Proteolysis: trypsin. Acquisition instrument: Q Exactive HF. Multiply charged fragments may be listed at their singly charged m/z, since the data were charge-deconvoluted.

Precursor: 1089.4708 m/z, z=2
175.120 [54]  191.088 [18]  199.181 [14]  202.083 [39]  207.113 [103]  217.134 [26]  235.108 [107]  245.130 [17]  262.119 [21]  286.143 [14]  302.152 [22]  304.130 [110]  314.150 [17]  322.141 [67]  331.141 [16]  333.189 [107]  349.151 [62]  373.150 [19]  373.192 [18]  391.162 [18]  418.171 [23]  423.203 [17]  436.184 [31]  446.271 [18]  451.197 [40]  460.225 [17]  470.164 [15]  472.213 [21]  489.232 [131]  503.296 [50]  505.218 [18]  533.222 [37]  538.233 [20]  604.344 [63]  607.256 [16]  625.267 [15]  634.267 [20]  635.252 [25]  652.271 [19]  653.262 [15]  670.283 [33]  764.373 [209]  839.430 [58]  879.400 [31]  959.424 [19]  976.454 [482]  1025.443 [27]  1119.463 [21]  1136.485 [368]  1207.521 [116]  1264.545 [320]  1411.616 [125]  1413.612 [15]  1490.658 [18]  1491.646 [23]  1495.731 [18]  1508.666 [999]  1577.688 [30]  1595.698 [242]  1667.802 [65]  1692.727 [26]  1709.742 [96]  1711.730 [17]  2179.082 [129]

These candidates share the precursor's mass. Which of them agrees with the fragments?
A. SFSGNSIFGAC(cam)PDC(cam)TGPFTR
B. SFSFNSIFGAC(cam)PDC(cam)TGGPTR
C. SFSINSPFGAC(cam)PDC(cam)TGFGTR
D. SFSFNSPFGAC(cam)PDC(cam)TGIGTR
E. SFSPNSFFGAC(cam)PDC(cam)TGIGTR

Answer: D
Matched b and y ions per candidate: 3 for A, 7 for B, 4 for C, 18 for D and 14 for E.

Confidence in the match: 99%
Fragment ions:
175.12,y1
333.19,y3
446.27,y4
503.30,y5
604.34,y6
764.37,y7
879.40,y8
976.45,y9
1136.49,y10
1207.52,y11
1264.55,y12
1411.62,y13
1508.67,y14
1595.70,y15
1709.74,y16
235.11,b2
322.14,b3
670.28,b6
959.42,y9-17
1119.46,y10-17
1490.66,y14-18
1491.65,y14-17
1577.69,y15-18
1692.73,y16-17
304.13,b3-18
451.20,b4-18
652.27,b6-18
653.26,b6-17
1025.44,b10-17
207.11,a2
202.08,internal NS
217.13,internal PF-28
245.13,internal PF
262.12,internal FN
302.15,internal PFG
331.14,internal SFN-18
349.15,internal SFN
436.18,internal SFNS
533.22,internal PFGAC(cam)